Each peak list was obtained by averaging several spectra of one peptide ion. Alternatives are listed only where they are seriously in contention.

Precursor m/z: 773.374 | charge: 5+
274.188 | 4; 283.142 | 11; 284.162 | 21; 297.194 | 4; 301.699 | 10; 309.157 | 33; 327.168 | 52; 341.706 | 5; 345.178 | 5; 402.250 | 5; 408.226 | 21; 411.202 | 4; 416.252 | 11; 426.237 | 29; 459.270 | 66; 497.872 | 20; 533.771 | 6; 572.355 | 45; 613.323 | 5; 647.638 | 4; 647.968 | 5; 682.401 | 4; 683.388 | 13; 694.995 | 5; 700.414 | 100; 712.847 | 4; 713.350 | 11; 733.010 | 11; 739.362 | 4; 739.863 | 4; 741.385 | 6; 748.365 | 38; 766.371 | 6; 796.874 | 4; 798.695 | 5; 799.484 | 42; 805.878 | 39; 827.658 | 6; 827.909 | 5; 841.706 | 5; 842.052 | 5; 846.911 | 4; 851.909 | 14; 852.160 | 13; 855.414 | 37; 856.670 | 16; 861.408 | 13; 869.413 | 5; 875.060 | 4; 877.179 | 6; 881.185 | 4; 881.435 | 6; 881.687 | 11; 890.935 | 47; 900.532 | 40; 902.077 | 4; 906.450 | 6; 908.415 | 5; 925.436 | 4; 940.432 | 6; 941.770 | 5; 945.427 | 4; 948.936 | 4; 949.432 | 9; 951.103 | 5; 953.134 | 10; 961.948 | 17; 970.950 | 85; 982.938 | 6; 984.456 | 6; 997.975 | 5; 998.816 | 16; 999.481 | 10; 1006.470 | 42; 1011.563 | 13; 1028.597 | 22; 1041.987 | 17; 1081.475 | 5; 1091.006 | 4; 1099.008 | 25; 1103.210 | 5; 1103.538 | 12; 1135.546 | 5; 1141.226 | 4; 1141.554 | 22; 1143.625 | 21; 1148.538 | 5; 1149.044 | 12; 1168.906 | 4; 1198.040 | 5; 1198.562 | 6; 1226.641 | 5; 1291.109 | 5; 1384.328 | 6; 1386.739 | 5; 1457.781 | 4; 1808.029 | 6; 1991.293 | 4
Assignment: PT[Phospho]TVN[Deamidated]GGTVHFKGEVVNAAC[Carbamidomethyl]AVDAGSVDQTVQLGQVR
ID confidence: low, 50%
Other candidates: PTT[Phospho]VNGGTVHFKGEVVN[Deamidated]AAC[Carbamidomethyl]AVDAGSVDQTVQLGQVR (very low, 20%); PT[Phospho]TVNGGTVHFKGEVVN[Deamidated]AAC[Carbamidomethyl]AVDAGSVDQTVQLGQVR (very low, 10%); PTTVNGGT[Phospho]VHFKGEVVN[Deamidated]AAC[Carbamidomethyl]AVDAGSVDQTVQLGQVR (very low, 5%); other (very low, 15%)
These differ only in where the modification sits.
Fragment annotation, taking the likeliest candidate: 700.414 -> y6, 459.270 -> y4, 572.355 -> y5, 799.484 -> y7, 900.532 -> y8, 1028.597 -> y9, 1143.625 -> y10, 1011.563 -> y9-NH3, 683.388 -> y6-NH3, 1135.546 -> b33+++, 402.250 -> y3, 1386.739 -> y13, 1457.781 -> y14, 274.188 -> y2

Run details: Sample from Escherichia coli. Fragmentation: HCD.